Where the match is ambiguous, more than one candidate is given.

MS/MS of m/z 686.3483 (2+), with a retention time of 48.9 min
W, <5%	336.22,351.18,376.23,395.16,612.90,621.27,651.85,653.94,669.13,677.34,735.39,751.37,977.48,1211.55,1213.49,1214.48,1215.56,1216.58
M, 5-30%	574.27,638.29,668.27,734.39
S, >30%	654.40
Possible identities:
- [TMTpro]-AM[Oxidation]DLPEGYR (0.99)
Elemental formula: C53[13C]7H95N13[15N]2O19S
Theoretical neutral mass: 1370.6825 Da
Precursor mass error: -0.3 ppm
Bonds covered: 4 of 8
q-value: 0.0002
Protein's organism: Streptomyces formicae
Matched peaks: [(395.16, "y3+ +GYR"), (734.39, "y6+ +LPE"), (376.23, "b1+ +[TMTpro]-A"), (638.29, "b3+ +M[Oxidation]D"), (751.37, "b4+ +L"), (977.48, "b6+ +PE"), (677.34, "precursor-H2O++"), (735.39, "y6+ 13C")]

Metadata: The sample comes from Streptomyces formicae. The sample: material: whole-cell biomass; medium: SFM agar; time: 5 days growth. Digestion protease: trypsin. Setup: Orbitrap Eclipse, CID. Fragment m/z values are accurate only to about 0.5.